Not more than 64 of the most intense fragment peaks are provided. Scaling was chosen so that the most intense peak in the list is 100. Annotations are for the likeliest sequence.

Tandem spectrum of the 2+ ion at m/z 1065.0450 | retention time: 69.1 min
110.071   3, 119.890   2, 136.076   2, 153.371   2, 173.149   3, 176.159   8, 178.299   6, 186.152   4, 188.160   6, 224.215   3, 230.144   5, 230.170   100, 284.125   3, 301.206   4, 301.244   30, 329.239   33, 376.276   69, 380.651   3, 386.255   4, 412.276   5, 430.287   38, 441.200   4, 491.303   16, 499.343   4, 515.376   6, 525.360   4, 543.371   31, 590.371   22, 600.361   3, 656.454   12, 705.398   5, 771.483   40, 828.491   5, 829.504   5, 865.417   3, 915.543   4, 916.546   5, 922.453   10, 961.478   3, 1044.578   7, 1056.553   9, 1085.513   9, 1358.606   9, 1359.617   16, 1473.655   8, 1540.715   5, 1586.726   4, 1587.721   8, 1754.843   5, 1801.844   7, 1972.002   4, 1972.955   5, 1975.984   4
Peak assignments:
y_1 376.276
y_2 491.303
y_3 590.371
y_4 705.398
y_6 922.453
y_7 1085.513
y_10 1358.606
y_12 1586.726
b_1 329.239
b_2 430.287
b_3 543.371
b_4 656.454
b_5 771.483
b_7 915.543
b_8 1044.578
b_2-H2O 412.276
b_3-H2O 525.360
a_1 301.244
a_3 515.376
imm(Y) 136.076
intact tag 230.170
Likeliest peptide: [TMT6plex]-VTLLDGSEYGC[Carbamidomethyl]DVDK[TMT6plex]
Conf.: confident
Mods: a TMT 6/10/11-plex tag on the N-terminus, carbamidomethylation on C11 and a TMT 6/10/11-plex tag on K15
Share of listed intensity explained: 74%
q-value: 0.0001
Precursor neutral mass: 2128.075 Da
Order not fixed by the main ion series: G6-S7, G10-C11

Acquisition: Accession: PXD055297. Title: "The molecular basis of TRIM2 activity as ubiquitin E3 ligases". Organisms in this study: Homo sapiens and Mus musculus. Conditions of this sample: method: TMT isobaric labelling, high pH reversed-phase fractionation, nanoLC-MS/MS DDA; fraction: fraction 11. Proteolysis: trypsin. Ions fragmented via HCD.